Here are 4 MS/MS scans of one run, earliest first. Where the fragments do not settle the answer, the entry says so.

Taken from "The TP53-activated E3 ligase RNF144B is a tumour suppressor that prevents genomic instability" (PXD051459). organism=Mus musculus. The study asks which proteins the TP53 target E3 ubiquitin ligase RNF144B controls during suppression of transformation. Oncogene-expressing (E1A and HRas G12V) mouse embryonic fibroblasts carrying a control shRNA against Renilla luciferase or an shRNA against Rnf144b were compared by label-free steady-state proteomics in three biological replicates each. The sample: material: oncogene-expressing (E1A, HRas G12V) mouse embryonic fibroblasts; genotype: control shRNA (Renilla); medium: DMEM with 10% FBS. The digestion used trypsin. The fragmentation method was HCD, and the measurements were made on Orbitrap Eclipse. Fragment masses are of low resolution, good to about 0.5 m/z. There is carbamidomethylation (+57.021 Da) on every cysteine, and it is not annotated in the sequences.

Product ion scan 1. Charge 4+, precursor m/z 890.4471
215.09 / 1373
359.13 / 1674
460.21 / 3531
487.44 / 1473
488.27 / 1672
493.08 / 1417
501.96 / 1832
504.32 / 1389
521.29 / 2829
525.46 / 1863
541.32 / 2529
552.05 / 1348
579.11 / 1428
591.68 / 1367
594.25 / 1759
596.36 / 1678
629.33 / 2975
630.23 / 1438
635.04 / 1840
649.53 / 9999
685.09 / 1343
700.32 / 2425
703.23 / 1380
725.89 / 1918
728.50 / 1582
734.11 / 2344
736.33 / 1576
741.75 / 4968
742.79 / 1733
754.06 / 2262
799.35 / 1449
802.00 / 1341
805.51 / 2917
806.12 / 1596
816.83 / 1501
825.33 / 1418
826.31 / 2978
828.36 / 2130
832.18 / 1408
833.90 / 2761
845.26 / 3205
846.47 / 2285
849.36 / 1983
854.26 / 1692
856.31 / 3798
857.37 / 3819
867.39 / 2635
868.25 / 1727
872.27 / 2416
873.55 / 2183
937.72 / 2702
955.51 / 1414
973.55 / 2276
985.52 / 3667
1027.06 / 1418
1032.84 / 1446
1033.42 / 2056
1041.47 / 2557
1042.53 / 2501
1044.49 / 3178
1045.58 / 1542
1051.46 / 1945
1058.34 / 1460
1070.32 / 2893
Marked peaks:
y(7): 845.26
y(8): 973.55
y(9): 1044.49
y(12) 2+: 649.53
y(14) 2+: 741.75
y(20) 2+: 1027.06
b(5): 629.33
b(6): 728.50
b(7): 856.31
b(9): 1041.47
b(9) 2+: 521.29
b(15) 2+: 816.83
b(16) 2+: 867.39
y(4) or y(8) 2+: 487.44
y(7)-NH3 or a(7): 828.36
b(5) isotope: 630.23
y(9) isotope: 1045.58
Best candidate: RQESQVQQGPAPPTQTSAPSPSPVGAQNEDLQVK picked at isotope +2 (0.90)
Modifications: none | Calculated mass: 3555.7554 Da | Share of listed intensity explained: 35%

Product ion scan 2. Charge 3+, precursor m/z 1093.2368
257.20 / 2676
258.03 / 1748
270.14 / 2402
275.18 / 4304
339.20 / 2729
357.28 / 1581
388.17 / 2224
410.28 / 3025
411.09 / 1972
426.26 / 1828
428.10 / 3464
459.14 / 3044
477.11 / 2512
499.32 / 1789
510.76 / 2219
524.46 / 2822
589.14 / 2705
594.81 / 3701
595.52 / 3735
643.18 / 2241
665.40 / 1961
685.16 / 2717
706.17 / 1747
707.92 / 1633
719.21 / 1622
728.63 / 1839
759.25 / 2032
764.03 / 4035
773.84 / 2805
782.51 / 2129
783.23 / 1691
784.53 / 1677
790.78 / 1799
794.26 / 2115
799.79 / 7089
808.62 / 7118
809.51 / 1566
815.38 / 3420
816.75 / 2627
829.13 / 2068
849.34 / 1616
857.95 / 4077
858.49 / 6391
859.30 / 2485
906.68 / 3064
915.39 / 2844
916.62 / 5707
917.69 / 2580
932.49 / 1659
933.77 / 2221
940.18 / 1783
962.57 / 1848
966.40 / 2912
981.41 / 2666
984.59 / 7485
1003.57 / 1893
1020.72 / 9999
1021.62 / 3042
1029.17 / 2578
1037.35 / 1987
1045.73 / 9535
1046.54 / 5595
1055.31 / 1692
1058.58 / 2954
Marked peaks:
y(2): 275.18
y(3): 388.17
y(7): 815.38
y(8): 916.62
b(6): 665.40
b(8): 906.68
b(9): 1020.72
b(11) 2+: 594.81
b(16) 2+: 808.62
b(17) 2+: 857.95
b(2) or y(2)-H2O: 257.20
y(4) or y(8) 2+: 459.14
y(9) or y(21) 2+: 1045.73
y(8) isotope: 917.69
b(9) isotope: 1021.62
Best candidate: KKPTPIQLNPAPDGSAVN[+0.9840]GTSSAETNLEALQK (0.75); else KKPTPIQLNPAPDGSAVNGTSSAETN[+0.9840]LEALQK (0.05); else none of these (0.20)
The peaks do not settle the modification site.

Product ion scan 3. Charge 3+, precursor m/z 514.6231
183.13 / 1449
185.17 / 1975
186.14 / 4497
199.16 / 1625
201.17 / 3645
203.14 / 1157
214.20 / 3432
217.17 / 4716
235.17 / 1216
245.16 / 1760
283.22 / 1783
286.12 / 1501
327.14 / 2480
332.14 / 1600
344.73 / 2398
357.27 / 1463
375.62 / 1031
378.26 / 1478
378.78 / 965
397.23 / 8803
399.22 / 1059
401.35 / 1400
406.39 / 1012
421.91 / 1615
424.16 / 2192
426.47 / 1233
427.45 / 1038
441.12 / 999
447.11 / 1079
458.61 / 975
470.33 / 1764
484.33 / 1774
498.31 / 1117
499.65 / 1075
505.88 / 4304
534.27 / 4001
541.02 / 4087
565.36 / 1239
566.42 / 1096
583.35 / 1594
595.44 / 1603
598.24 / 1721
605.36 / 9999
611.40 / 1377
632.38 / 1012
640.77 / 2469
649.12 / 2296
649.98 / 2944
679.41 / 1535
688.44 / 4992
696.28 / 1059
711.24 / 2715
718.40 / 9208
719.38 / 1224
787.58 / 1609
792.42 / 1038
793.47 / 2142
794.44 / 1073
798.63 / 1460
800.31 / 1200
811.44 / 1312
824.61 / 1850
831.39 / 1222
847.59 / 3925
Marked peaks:
y(3): 332.14
y(4): 447.11
y(5): 534.27
y(6): 605.36
y(7): 718.40
y(8): 831.39
b(2): 214.20
b(3): 327.14
b(6): 598.24
b(8): 824.61
a(2): 186.14
y(7) isotope: 719.38
Best candidate: NVIVN[+0.9840]GLILASDGQK (0.95)
Modifications: deamidation on N5 | Calculated mass: 1540.8461 Da | Share of listed intensity explained: 29%

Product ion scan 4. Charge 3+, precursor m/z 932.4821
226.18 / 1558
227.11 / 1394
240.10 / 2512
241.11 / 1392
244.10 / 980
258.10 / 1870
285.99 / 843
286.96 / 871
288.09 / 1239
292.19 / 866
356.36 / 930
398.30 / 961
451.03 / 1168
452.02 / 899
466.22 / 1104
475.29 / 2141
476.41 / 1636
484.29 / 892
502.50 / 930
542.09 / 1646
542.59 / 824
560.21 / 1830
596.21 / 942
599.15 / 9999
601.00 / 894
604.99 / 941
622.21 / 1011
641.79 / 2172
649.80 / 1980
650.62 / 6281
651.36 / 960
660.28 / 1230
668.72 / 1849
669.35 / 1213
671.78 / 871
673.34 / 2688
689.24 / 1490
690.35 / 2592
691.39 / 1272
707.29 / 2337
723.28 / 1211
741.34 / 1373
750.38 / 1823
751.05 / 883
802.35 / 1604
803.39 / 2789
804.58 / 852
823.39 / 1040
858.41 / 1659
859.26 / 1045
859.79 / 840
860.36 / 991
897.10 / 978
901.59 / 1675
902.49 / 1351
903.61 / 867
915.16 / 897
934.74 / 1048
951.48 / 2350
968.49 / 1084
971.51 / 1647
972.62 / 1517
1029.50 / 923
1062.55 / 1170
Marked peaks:
y(2): 288.09
y(4): 502.50
y(10) 2+: 599.15
y(14) 2+: 858.41
y(15) 2+: 915.16
b(2): 258.10
b(6): 741.34
b(10) 2+: 604.99
b(12) 2+: 750.38
b(2)-H2O: 240.10
b(4)-H2O: 466.22
b(6)-H2O: 723.28
b(9)-H2O: 1062.55
Best candidate: EQPEKEPELQQYVPQLQNN[+0.9840]TILR (0.40); else EQPEKEPELQQYVPQLQNNTILR picked at isotope +1 (0.25); else EQPEKEPELQQYVPQLQN[+0.9840]NTILR (0.20); else EQPEKEPELQQYVPQLQ[+0.9840]NNTILR (0.05)